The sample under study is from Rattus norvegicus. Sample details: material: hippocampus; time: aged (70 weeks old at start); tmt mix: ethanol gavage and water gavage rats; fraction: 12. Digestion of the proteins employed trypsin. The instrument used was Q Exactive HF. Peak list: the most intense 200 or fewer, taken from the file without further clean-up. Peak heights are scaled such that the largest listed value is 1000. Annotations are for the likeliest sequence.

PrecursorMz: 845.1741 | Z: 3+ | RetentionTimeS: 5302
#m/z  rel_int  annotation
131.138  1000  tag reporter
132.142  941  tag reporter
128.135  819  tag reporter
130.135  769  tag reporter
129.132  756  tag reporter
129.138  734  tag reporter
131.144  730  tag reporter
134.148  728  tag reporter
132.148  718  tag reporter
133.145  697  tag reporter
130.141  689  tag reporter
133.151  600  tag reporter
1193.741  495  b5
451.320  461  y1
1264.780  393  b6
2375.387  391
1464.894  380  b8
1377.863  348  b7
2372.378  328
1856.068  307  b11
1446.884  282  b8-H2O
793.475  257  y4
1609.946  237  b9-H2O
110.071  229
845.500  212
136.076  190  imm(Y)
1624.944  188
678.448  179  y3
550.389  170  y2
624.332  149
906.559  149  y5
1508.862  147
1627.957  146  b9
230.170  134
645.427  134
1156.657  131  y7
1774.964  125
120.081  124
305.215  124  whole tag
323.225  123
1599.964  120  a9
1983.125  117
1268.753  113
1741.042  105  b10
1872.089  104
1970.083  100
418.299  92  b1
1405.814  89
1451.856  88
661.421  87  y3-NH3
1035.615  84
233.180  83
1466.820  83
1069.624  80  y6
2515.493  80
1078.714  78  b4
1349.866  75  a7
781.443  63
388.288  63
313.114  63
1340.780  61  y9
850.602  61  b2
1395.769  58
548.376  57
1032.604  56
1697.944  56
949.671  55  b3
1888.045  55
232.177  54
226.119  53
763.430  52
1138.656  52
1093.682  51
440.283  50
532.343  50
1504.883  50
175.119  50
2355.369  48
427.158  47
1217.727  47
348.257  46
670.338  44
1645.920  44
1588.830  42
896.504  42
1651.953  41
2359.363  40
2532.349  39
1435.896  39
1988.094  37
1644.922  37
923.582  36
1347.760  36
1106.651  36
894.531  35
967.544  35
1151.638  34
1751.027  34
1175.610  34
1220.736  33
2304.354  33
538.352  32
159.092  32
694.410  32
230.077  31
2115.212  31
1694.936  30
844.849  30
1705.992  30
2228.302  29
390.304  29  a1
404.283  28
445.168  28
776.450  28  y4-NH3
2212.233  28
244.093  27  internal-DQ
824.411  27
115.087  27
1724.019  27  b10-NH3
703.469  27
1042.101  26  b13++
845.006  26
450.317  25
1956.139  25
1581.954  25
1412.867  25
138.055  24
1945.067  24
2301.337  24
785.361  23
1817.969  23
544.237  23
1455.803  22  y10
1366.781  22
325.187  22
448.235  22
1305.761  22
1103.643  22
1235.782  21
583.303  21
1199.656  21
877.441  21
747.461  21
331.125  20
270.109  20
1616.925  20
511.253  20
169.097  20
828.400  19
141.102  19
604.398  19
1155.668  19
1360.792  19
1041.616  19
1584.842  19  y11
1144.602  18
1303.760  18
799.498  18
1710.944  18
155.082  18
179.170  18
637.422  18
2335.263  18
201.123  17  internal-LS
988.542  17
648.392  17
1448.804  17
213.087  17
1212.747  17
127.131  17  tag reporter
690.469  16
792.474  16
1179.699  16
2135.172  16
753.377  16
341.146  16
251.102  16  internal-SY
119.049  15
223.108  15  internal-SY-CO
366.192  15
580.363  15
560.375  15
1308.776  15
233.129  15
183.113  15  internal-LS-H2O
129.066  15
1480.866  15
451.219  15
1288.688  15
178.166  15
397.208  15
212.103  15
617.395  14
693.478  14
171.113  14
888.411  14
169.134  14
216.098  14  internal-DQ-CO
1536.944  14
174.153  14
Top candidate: [+304.2071]-LK[+304.2071]VEDALSYLDQVK[+304.2071]
How sure: confident, 99%
Theoretical neutral mass: 2532.4985 Da | Matched intensity: 68% | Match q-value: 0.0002 | Neutral mass: 2532.500 Da | Residues whose order the peaks leave open: none